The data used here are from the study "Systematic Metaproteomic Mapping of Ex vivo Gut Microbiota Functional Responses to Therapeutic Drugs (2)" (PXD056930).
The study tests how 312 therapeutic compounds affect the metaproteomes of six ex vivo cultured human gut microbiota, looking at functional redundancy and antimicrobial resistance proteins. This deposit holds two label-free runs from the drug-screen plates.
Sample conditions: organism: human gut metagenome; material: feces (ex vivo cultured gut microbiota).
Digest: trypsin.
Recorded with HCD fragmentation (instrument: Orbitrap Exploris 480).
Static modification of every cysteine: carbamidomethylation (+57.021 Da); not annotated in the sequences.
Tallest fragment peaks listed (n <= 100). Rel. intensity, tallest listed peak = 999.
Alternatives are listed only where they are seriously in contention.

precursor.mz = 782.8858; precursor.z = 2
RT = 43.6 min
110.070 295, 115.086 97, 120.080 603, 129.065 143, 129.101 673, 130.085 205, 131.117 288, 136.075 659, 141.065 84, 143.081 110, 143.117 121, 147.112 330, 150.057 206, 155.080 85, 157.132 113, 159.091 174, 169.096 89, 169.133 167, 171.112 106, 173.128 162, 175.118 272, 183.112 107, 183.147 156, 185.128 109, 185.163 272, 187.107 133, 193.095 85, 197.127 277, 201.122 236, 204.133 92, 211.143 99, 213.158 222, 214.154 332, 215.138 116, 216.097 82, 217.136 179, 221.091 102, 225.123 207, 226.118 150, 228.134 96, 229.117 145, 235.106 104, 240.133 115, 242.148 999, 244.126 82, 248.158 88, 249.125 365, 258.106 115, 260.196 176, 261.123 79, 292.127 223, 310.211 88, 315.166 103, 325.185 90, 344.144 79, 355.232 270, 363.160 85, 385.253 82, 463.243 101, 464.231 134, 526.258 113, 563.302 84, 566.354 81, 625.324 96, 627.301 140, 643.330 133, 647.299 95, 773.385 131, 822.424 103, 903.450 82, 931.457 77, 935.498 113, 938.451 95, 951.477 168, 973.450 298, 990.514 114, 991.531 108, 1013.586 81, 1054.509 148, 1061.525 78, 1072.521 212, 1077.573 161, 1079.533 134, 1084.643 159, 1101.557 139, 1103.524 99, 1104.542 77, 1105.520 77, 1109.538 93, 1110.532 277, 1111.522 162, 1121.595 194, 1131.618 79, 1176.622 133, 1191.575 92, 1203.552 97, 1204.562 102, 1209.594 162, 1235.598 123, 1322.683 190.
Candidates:
1. VSAGQTVGTGDVMIVM, probability 0.90
Modified residues: none; Precursor mass error: -4.2 ppm; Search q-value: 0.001; Precursor neutral mass: 1563.757 Da; Order not fixed by the main ion series: V1-S2, A3-G4, Q5-V7, G8-D11
What each peak is: 249.125: y2 | 973.450: b11 | 1072.521: b12 | 150.057: y1 | 1054.509: b12-H2O | 187.107: b2 | 643.330: b7 | 240.133: b3-H2O | 526.258: b6-H2O | 315.166: b4 | 1204.562: b13 iso1 | 1203.552: b13 | 625.324: b7-H2O | 169.096: b2-H2O | 1104.542: y11-H2O